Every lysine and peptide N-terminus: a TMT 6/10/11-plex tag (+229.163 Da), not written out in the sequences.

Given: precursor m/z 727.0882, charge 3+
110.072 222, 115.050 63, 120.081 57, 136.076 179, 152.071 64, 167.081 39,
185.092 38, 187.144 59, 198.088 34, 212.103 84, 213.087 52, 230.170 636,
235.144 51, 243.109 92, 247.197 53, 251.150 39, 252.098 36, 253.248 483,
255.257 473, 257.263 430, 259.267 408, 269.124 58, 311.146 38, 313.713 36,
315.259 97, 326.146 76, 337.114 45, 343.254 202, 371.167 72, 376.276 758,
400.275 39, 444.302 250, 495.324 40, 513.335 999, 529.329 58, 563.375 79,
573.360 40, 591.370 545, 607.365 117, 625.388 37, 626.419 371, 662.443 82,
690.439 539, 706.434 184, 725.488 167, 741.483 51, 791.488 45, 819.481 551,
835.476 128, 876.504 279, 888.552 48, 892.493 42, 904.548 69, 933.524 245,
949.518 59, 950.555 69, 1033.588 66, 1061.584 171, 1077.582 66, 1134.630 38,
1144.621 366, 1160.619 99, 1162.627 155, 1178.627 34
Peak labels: nothing assigned
Candidate: none found
Observed mass: 2178.243 Da

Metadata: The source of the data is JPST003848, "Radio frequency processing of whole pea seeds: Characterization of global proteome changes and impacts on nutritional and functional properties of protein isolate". The sample under study is from Lathyrus oleraceus subsp. oleraceus. Peptides were produced with trypsin as the protease. Instrument of acquisition: Q Exactive.